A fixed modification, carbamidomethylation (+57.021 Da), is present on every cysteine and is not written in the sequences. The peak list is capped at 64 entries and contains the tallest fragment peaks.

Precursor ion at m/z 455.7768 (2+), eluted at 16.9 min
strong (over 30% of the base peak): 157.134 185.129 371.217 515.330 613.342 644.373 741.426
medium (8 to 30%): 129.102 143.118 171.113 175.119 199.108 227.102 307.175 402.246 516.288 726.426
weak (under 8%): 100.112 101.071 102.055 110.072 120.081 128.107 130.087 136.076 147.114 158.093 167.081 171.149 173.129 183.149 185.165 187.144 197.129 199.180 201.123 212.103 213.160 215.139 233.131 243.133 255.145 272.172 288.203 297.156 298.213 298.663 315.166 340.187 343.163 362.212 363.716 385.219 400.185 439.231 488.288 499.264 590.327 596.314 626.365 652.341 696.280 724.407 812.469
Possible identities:
  AIIPNGGIR (very high, 99%)
Modified residues: none; Calculated mass: 909.5396 Da; Error: -0.6 ppm; Share of listed intensity explained: 38%; Bonds covered: 6 of 8; Protein match: Formate acetyltransferase (VC_1866, Q9KQY1); Species: Vibrio cholerae; Residues whose order the peaks leave open: A1-I2
Marked peaks: a2 at 157.13 | y1-NH3 at 158.09 | y1 at 175.12 | b2 at 185.13 | y2 at 288.20 | b3 at 298.21 | y6-NH3²⁺ at 298.66 | y6²⁺ at 307.18 | y7²⁺ at 363.72 | y4-NH3 at 385.22 | y4 at 402.25 | internal-PNGGI at 439.23 | y5-NH3 at 499.26 | y5 at 516.29 | y6-NH3 at 596.31 | y6 at 613.34 | y7 at 726.43

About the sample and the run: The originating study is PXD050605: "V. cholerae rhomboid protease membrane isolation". The sample derives from Vibrio cholerae O1 biovar El Tor str. N16961. Recorded for this sample: strain: N16961; material: membrane fraction; fraction: gel band 10. Proteins were subjected to digestion with trypsin. The peptides were measured on Orbitrap Fusion Lumos.